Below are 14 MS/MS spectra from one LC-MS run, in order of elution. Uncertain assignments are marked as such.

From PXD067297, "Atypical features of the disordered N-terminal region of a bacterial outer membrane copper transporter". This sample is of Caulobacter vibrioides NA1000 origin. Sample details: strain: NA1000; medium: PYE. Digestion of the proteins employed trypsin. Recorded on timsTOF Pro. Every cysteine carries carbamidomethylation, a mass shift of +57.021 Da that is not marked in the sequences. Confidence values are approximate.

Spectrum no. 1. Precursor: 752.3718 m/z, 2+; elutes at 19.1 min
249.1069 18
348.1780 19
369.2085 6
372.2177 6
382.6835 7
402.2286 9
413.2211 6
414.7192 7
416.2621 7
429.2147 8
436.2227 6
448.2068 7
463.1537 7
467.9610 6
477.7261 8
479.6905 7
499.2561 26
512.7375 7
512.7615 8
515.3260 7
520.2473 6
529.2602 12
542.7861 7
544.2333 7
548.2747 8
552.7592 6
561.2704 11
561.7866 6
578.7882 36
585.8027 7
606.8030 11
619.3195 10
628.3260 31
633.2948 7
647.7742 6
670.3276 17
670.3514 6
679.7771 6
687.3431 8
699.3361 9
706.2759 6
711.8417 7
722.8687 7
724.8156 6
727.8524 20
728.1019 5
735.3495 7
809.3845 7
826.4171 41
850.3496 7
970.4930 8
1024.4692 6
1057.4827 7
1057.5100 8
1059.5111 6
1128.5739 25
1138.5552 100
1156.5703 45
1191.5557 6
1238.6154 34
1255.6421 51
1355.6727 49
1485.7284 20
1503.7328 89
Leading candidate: KQGGQGNGVGSSVVTE (confidence 90%)
Modifications: none
Formula: C60H102N20O25
Theoretical neutral mass: 1502.7325 Da
Error: -2.3 ppm
Bond coverage: 6 of 15
Marked peaks: {"249.11": "y2", "348.18": "y3", "499.26": "b5", "520.25": "b12-H2O^2", "529.26": "b12^2", "578.79": "b13^2", "619.32": "b14-H2O^2", "628.33": "b14^2", "670.33": "b7", "809.38": "b9-NH3", "826.42": "b9", "1057.51": "b12", "1128.57": "a13", "1138.56": "b13-H2O", "1156.57": "b13", "1238.62": "b14-NH3", "1255.64": "b14", "1503.73": "precursor"}

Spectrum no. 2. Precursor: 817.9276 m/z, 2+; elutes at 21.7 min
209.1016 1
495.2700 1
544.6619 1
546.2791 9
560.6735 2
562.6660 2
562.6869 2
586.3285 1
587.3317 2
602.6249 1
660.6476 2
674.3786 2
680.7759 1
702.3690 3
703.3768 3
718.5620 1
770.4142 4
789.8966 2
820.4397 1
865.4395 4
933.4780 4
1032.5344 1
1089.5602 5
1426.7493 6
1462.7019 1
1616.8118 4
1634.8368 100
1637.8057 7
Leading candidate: AHSHLGVYPSPGVSAR (confidence 90%)
Modifications: none
Formula: C72H111N23O21
Theoretical neutral mass: 1633.8325 Da
Error: +5.0 ppm
Bond coverage: 6 of 15
Marked peaks: {"209.10": "b2", "546.28": "b5", "586.33": "y6", "702.37": "b7", "770.41": "y8", "865.44": "b8", "933.48": "y9", "1032.53": "y10", "1089.56": "y11", "1426.75": "y14", "1634.84": "precursor"}

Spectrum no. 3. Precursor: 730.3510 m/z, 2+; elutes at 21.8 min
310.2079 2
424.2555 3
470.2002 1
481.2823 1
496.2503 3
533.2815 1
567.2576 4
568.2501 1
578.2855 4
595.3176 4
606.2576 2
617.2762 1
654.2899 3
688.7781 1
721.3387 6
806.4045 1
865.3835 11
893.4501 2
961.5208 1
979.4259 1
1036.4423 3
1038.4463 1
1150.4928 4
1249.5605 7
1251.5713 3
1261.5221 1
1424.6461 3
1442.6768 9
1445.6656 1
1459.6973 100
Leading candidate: PLVNGNPNSPYCK (confidence 99%)
Modifications: only the fixed ones
Formula: C63H98N18O20S
Theoretical neutral mass: 1458.6925 Da
Error: -3.5 ppm
Bond coverage: 8 of 12
Marked peaks: {"310.21": "b3", "424.26": "b4", "470.20": "y3", "481.28": "b5", "567.26": "y4", "578.29": "b6-NH3", "595.32": "b6", "654.29": "y5", "721.34": "precursor-H2O^2", "806.40": "b8", "865.38": "y7", "893.45": "b9", "979.43": "y8", "1036.44": "y9", "1150.49": "y10", "1249.56": "y11", "1459.70": "precursor"}

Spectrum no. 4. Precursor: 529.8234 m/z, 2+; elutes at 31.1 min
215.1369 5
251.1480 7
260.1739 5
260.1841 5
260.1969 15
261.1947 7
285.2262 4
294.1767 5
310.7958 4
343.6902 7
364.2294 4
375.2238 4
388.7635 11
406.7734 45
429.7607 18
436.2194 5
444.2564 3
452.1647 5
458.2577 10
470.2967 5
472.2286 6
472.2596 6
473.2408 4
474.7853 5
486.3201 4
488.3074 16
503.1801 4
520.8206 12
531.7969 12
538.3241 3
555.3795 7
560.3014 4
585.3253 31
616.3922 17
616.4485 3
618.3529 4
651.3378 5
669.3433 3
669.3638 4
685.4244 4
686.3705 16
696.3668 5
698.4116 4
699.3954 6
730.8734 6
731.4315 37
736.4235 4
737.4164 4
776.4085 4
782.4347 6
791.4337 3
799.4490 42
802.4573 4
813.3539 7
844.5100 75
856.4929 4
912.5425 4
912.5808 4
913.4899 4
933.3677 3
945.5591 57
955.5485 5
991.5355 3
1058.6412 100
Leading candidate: LTLDKLDIK (confidence 99%)
Modifications: none
Formula: C48H87N11O15
Theoretical neutral mass: 1057.6383 Da
Error: -5.7 ppm
Bond coverage: 8 of 8
Marked peaks: {"215.14": "b2", "260.20": "y2", "375.22": "y3", "458.26": "int. TLDK", "470.30": "y4-H2O", "488.31": "y4", "520.82": "precursor-H2O^2", "616.39": "y5", "731.43": "y6", "782.43": "b7-NH3", "799.45": "b7", "844.51": "y7", "912.54": "b8", "945.56": "y8", "1058.64": "precursor"}

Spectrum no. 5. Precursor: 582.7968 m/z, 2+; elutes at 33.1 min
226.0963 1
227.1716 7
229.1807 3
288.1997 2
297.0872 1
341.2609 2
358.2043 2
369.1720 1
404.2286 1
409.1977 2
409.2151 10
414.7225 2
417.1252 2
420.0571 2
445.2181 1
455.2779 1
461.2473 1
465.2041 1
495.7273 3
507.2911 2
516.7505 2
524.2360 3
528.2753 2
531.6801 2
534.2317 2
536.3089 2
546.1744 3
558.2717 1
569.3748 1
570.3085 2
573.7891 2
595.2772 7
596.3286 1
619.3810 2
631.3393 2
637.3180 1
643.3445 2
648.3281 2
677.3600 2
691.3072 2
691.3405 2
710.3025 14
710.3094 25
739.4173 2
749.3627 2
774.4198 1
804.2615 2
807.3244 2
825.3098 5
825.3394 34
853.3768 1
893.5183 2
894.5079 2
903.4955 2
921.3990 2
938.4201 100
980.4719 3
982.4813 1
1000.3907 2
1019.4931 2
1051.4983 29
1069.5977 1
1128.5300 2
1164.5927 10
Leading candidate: IILDDADFSR (confidence 99%)
Modifications: none
Formula: C51H81N13O18
Theoretical neutral mass: 1163.5823 Da
Error: -2.8 ppm
Bond coverage: 7 of 9
Marked peaks: {"227.17": "b2", "409.22": "y3", "455.28": "b4", "524.24": "y4", "570.31": "b5", "573.79": "precursor-H2O^2", "595.28": "y5", "710.31": "y6", "807.32": "y7-H2O", "825.34": "y7", "921.40": "y8-NH3", "938.42": "y8", "1051.50": "y9"}

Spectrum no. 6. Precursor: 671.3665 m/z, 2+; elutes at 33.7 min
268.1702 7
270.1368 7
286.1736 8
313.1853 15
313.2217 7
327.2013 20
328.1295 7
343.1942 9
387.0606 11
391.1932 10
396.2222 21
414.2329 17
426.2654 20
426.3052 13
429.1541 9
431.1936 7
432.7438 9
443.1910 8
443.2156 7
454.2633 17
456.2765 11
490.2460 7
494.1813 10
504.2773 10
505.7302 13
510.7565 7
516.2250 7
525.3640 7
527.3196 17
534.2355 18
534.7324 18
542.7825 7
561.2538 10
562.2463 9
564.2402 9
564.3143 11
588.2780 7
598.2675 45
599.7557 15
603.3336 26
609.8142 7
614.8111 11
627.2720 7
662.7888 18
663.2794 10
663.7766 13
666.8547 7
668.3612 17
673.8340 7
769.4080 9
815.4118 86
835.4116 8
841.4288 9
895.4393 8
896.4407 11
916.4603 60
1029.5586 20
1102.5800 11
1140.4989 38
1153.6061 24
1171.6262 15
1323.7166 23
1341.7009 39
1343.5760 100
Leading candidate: VAAALTPDLKVDE (confidence 99%)
Modifications: none
Formula: C59H100N14O21
Theoretical neutral mass: 1340.7187 Da
Error: -0.2 ppm
Bond coverage: 6 of 12
Marked peaks: {"286.17": "int. ALT", "313.19": "b4", "327.20": "int. AAAL", "343.19": "int. KVD", "426.27": "b5", "454.26": "int. PDLK", "490.25": "y4", "527.32": "b6", "603.33": "y5", "668.36": "int. PDLKVD", "815.41": "y7", "916.46": "y8", "1029.56": "y9", "1153.61": "y11-H2O", "1171.63": "y11"}

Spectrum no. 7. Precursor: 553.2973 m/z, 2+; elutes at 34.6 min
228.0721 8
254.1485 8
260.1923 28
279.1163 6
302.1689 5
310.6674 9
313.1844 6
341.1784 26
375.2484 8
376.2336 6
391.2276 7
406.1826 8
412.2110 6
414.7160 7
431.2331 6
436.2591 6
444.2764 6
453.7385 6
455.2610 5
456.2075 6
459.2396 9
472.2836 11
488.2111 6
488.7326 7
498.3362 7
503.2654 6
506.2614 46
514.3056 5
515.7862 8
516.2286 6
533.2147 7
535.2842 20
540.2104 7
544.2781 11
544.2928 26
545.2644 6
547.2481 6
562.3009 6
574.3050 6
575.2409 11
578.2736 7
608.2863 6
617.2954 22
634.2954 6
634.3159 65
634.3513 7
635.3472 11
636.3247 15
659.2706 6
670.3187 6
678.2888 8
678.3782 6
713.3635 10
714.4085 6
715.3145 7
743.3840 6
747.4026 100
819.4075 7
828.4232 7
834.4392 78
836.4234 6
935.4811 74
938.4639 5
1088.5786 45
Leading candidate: GLTSLQMDIK (confidence 99%)
Modifications: none
Formula: C47H84N12O16S
Theoretical neutral mass: 1104.5849 Da
Error: -4.4 ppm
Bond coverage: 6 of 9
Marked peaks: {"254.15": "b3-H2O", "260.19": "y2", "302.17": "int. LTS", "341.18": "b4-H2O", "444.28": "a5", "459.24": "y8-H2O^2", "472.28": "b5", "488.21": "int. LQMD", "506.26": "y4", "515.79": "y9-H2O^2", "544.29": "precursor-H2O^2", "617.30": "y5-NH3", "634.32": "y5", "713.36": "b7-H2O", "747.40": "y6", "834.44": "y7", "935.48": "y8"}

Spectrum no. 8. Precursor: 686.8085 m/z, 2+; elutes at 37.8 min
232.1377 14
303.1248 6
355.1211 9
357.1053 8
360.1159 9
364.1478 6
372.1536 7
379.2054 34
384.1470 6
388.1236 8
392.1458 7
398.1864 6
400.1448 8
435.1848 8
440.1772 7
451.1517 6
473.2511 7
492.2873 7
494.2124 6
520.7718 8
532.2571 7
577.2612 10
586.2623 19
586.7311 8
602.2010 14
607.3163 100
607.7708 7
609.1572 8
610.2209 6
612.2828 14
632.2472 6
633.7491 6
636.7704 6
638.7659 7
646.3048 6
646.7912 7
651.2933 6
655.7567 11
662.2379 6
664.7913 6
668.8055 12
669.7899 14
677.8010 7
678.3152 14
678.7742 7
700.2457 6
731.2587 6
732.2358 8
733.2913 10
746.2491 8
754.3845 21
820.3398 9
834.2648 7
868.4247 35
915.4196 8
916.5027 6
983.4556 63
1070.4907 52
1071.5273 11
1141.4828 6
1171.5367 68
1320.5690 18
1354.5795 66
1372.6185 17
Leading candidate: NSTSDNFDLFGR (confidence 99%)
Modifications: none
Formula: C58H85N17O22
Theoretical neutral mass: 1371.6055 Da
Error: -2.2 ppm
Bond coverage: 9 of 11
Marked peaks: {"232.14": "y2", "303.12": "b3", "372.15": "b4-H2O", "379.21": "y3", "492.29": "y4", "577.26": "y10-H2O^2", "586.26": "y10^2", "602.20": "b6-NH3", "607.32": "y5", "677.80": "precursor-H2O^2", "754.38": "y6", "868.42": "y7", "983.46": "y8", "1070.49": "y9", "1141.48": "b10", "1171.54": "y10"}

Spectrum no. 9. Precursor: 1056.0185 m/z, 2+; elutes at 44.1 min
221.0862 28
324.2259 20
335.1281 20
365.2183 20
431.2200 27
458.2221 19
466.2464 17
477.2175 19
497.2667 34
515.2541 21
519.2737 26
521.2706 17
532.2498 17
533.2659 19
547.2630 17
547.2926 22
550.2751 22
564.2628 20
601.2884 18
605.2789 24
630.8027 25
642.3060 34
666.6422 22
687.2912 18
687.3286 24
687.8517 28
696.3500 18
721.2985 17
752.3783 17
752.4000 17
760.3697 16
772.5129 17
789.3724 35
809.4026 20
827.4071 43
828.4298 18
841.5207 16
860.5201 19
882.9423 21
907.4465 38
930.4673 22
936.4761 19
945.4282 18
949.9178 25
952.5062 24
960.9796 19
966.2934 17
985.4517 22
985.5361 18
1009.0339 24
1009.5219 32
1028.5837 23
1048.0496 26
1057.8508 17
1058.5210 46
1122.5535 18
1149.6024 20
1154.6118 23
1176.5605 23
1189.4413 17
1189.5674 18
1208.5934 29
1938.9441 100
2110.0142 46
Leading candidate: no peptide assigned

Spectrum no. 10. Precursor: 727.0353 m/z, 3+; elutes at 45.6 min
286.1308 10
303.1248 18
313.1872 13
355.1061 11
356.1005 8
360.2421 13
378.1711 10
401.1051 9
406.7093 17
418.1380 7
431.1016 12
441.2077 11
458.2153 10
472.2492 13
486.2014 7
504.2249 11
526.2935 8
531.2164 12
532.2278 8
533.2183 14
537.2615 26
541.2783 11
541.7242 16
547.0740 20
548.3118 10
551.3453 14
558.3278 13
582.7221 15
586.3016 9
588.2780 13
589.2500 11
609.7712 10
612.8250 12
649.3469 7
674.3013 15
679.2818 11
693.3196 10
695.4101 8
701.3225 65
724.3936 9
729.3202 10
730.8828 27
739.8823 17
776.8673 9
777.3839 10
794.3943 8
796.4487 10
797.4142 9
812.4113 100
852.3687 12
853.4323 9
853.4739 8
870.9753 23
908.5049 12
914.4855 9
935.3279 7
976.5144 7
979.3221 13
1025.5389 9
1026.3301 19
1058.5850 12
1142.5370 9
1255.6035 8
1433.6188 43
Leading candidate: N[Deamidated]CAALGIPAGTNIIYTSSVAGK (confidence 85%)
Modifications: deamidation on N1
Formula: C94H155N25O32S
Theoretical neutral mass: 2178.0991 Da
Error: -6.9 ppm
Bond coverage: 7 of 21
Marked peaks: {"313.19": "int. AALG", "401.11": "b4-NH3", "406.71": "y8^2", "418.14": "b4", "441.21": "int. PAGTN", "531.22": "b5", "548.31": "y6", "649.35": "y7", "701.32": "b7", "730.88": "y15-H2O^2", "739.88": "y15^2", "794.39": "y8-H2O", "796.45": "y16^2", "812.41": "y8", "908.50": "y19-NH3^2"}

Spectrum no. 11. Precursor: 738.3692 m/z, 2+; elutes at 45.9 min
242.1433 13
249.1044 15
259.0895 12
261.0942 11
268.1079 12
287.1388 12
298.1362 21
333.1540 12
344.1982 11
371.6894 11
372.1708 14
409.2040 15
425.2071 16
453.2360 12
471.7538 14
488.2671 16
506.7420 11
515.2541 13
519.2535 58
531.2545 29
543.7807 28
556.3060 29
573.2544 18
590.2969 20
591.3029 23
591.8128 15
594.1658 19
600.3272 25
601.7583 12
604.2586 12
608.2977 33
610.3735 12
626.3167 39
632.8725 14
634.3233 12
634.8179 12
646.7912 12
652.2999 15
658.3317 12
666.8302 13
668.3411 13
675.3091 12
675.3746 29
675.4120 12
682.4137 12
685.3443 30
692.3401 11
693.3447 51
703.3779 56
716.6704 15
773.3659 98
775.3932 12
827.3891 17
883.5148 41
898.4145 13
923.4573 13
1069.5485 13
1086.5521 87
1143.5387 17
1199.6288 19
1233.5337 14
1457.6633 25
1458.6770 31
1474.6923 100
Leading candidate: AIGLSNFPSAQLEE (confidence 80%)
Marked peaks: {"259.09": "y2-H2O", "372.17": "y3-H2O", "556.31": "b6", "675.37": "a7", "703.38": "b7", "773.37": "y7", "1086.55": "b11", "1199.63": "b12"}

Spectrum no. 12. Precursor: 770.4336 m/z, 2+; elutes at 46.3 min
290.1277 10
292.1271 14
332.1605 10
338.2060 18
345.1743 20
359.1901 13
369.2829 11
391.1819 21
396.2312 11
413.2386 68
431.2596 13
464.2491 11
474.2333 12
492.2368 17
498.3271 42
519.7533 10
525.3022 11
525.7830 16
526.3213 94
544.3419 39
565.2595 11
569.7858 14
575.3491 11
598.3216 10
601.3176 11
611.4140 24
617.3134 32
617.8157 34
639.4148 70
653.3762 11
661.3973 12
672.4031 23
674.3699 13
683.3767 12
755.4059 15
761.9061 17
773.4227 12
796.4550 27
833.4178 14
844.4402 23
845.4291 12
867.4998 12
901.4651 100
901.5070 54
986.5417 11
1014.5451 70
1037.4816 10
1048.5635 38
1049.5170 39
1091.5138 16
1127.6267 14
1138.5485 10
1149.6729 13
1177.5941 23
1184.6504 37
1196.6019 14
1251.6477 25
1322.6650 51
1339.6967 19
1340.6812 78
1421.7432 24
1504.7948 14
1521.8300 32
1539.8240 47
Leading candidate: ELLGIIGDKPITAAE (confidence 99%)
Modifications: none
Formula: C69H118N16O23
Theoretical neutral mass: 1538.8556 Da
Error: -1.9 ppm
Bond coverage: 8 of 14
Marked peaks: {"338.21": "b3-H2O", "391.18": "y4", "413.24": "b4", "498.33": "a5", "526.32": "b5", "575.35": "b11^2", "601.32": "y6", "611.41": "a6", "639.41": "b6", "661.40": "b13^2", "844.44": "y8", "901.47": "y9", "1014.55": "y10", "1127.63": "y11", "1149.67": "b11", "1184.65": "y12"}

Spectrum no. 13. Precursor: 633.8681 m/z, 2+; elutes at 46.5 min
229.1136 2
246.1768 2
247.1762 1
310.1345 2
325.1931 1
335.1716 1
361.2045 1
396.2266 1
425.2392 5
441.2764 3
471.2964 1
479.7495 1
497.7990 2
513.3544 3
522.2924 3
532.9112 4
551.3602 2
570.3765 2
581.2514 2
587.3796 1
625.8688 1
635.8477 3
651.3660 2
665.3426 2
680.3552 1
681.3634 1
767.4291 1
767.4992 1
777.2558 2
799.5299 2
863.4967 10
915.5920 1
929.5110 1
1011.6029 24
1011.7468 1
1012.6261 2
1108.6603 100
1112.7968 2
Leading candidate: ASPPDLVILDVK (confidence 99%)
Modifications: none
Formula: C58H99N13O18
Theoretical neutral mass: 1265.7231 Da
Error: -1.1 ppm
Bond coverage: 6 of 11
Marked peaks: {"246.18": "y2", "335.17": "b4-H2O", "361.20": "y3", "425.24": "int. PDLV", "497.80": "y9-NH3^2", "522.29": "int. PPDLV", "587.38": "y5", "680.36": "b7", "799.53": "y7", "1011.60": "y9", "1108.66": "y10"}

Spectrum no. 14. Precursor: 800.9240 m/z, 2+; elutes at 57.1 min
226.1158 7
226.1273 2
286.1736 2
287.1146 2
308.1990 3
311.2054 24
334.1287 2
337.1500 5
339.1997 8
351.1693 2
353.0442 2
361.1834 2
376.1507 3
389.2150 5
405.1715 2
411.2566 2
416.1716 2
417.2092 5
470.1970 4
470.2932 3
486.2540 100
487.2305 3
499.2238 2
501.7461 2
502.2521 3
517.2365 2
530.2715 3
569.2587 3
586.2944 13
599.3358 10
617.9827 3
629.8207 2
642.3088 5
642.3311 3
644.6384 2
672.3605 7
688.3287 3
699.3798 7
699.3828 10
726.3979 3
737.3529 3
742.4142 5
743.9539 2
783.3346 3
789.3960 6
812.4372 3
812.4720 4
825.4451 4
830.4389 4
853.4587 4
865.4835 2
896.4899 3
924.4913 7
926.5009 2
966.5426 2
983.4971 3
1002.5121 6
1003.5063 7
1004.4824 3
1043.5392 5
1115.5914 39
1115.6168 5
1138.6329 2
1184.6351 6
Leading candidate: MTALPGAFNVIPGAIE (confidence 60%)
Marked peaks: {"286.17": "int. TAL", "339.20": "int. ALPG", "417.21": "b4", "486.25": "y5", "487.23": "int. PGAFN", "586.29": "int. PGAFNV", "599.34": "y6", "642.33": "b7", "789.40": "b8", "812.44": "y8", "1002.51": "b10", "1115.59": "b11", "1184.64": "y12"}